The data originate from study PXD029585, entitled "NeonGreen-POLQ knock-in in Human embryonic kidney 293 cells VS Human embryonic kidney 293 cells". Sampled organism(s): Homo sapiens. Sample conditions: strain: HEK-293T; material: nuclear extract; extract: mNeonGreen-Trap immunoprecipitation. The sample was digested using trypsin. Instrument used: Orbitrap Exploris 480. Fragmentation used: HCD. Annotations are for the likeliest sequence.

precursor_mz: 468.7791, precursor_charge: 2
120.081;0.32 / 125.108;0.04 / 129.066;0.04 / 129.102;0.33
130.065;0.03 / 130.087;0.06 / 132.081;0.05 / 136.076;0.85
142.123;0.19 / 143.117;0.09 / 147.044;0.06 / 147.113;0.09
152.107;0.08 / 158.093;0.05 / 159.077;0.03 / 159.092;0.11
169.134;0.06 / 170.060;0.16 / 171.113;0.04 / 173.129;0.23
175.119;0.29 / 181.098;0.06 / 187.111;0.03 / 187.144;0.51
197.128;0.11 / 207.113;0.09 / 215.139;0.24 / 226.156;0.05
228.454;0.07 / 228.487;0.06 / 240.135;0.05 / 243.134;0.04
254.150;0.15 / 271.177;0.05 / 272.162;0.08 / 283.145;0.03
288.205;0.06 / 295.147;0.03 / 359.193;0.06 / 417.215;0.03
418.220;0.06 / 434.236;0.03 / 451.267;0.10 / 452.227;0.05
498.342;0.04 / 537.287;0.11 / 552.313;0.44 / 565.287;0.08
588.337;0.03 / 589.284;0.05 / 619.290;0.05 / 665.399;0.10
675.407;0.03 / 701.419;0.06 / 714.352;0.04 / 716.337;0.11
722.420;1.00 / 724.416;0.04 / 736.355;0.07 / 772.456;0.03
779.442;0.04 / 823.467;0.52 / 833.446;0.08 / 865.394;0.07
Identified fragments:
136.076,immonium Y
143.117,int. GI-CO
158.093,y1-NH3
159.077,int. TG
171.113,int. GI
175.119,y1
187.144,a2
197.128,b2-H2O
215.139,b2
254.150,b3-H2O
271.177,y2-NH3
272.162,b3
288.205,y2
434.236,y3-NH3
451.267,y3
552.313,y4
665.399,y5
722.420,y6
823.467,y7
Top hit: LTGITYLR (prob. 0.99)
Modifications: none; Precursor mass error: -0.4 ppm; Bond coverage: 7 of 7; Protein: Peroxisome biogenesis factor 10 (PEX10, O60683); Location: 195-202; Protein's organism: Homo sapiens; Residues whose order the peaks leave open: none
Another precursor seems to contribute: YQTLELEKEFHYNR [z=4] - y3 452.227, y4 589.284, y5 736.355, y6 865.394